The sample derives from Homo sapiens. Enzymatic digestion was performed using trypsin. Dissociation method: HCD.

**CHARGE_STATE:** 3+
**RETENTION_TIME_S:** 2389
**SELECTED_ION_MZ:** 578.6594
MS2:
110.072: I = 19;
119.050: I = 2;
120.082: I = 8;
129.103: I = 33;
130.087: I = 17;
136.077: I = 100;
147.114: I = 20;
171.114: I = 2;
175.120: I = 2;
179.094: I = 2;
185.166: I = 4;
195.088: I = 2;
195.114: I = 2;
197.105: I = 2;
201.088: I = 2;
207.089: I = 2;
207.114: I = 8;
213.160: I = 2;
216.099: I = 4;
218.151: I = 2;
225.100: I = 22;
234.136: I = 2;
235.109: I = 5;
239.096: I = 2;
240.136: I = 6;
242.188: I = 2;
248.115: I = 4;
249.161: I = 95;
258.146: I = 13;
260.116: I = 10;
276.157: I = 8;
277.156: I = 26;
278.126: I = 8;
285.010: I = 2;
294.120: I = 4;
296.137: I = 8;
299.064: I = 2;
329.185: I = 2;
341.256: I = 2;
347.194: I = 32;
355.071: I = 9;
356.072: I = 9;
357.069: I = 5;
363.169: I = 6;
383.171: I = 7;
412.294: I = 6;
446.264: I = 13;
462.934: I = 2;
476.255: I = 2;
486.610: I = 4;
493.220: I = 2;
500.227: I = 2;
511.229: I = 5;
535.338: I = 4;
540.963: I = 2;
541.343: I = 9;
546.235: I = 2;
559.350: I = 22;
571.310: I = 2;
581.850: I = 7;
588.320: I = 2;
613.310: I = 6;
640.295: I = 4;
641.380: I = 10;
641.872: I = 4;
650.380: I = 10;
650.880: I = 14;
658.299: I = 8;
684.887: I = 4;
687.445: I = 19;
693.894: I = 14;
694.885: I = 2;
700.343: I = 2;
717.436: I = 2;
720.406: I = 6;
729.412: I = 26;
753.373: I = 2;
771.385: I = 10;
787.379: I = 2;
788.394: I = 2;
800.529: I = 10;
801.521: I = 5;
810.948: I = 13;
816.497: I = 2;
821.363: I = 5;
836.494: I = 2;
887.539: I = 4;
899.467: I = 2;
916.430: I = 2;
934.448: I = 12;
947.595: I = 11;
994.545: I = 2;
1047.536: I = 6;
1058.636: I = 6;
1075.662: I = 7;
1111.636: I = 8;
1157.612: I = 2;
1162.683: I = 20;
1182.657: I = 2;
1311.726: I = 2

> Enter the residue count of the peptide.
A total of 15 residues.

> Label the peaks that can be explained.
imm H 110.072
imm F 120.082
y1-H2O 129.103
y1-NH3 130.087
imm Y 136.077
y1 147.114
int VA 171.114
int LV-CO 185.166
int SH-CO 197.105
int AE 201.088
int SH-H2O 207.089
int YA-CO 207.114
int LV 213.160
int SQ 216.099
int SH 225.100
int YA 235.109
int IK 242.188
a2 249.161
y2-H2O 258.146
y2 276.157
b2 277.156
int ASH-H2O 278.126
int ASH 296.137
y3-H2O 329.185
int KLV 341.256
y3 347.194
int SQF 363.169
int ASHS 383.171
int KLVA 412.294
y4 446.264
y12 3+ 462.934
int SQFI 476.255
y13 3+ 486.610
int HSQF 500.227
y14 3+ 540.963
y5-H2O 541.343
y5 559.350
y10 2+ 581.850
b10 2+ 588.320
y11-H2O 2+ 641.380
y11-NH3 2+ 641.872
y11 2+ 650.380
y11 2+ isotope 650.880
y12-H2O 2+ 684.887
y6 687.445
y12 2+ 693.894
y13-H2O 2+ 720.406
y13 2+ 729.412
b7 787.379
y7 800.529
y14 2+ 810.948
b8-H2O 916.430
b8 934.448
y8 947.595
b9 1047.536
y9-NH3 1058.636
y9 1075.662
b10-H2O 1157.612
y10 1162.683

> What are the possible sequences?
LYASHSQFIKLVAEK - confident, 99%